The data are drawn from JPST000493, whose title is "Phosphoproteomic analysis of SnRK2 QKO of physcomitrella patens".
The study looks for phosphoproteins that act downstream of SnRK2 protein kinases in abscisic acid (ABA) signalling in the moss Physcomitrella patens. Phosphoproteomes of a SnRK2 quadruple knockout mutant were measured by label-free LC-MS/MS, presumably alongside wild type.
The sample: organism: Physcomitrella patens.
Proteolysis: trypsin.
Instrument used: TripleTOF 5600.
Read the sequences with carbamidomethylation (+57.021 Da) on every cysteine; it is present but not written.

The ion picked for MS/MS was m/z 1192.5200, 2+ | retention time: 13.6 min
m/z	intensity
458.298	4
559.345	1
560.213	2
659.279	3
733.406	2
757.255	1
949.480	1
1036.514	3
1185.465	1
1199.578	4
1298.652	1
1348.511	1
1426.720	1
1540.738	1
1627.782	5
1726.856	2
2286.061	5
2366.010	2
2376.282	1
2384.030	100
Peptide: S[Phospho]QSM[Oxidation]GAVSNQVYSSESSTPTLK
Conf.: tentative
Next best: SQS[Phospho]M[Oxidation]GAVSNQVYSSESSTPTLK (tentative)
Explained peaks for the first candidate:
y(4) 458.298
y(5) 559.345
b(6)-H3PO4 560.213
b(7)-H3PO4 659.279
y(7) 733.406
b(7) 757.255
y(9) 949.480
y(10) 1036.514
b(11) 1185.465
y(11) 1199.578
y(12) 1298.652
b(12) 1348.511
y(13) 1426.720
y(14) 1540.738
y(15) 1627.782
y(16) 1726.856
p 2384.030